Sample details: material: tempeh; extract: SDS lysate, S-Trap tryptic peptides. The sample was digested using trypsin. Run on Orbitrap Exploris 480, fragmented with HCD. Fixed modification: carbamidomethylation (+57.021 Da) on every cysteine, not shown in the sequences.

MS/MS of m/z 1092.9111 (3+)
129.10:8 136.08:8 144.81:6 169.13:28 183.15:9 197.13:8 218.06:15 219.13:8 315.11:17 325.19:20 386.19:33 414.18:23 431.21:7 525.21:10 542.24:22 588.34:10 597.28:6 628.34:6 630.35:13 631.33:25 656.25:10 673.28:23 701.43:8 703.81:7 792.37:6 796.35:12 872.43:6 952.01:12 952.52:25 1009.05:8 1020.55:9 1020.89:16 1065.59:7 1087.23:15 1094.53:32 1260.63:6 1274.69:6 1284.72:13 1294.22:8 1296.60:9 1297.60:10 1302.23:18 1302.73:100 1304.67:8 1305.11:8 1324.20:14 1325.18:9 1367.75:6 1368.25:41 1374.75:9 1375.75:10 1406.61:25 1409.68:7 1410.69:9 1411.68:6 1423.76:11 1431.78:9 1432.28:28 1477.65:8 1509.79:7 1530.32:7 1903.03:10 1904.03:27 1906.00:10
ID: CGPVQMPYTLLLPSSKEGLTFRGIPN[Deamidated]SISI, probability 55%
Identified fragments: 136.08 Y immonium | 169.13 int. PV-CO | 197.13 int. PV | 218.06 b2 | 219.13 y2 | 315.11 b3 | 325.19 int. PVQ | 386.19 a4 | 414.18 b4 | 525.21 b5-NH3 | 542.24 b5 | 588.34 int. PYTLL | 631.33 y6 | 656.25 b6-NH3 | 673.28 b6 | 952.52 y18++ | 1009.05 y19++ | 1065.59 y20++ | 1087.23 parent-NH3+++ | 1260.63 b11 | 1294.22 y24-NH3++ | 1302.73 y24++ | 1368.25 y25++ | 1375.75 y13 | 1423.76 y26-NH3++ | 1432.28 y26++ | 1530.32 y28++ | 1904.03 y18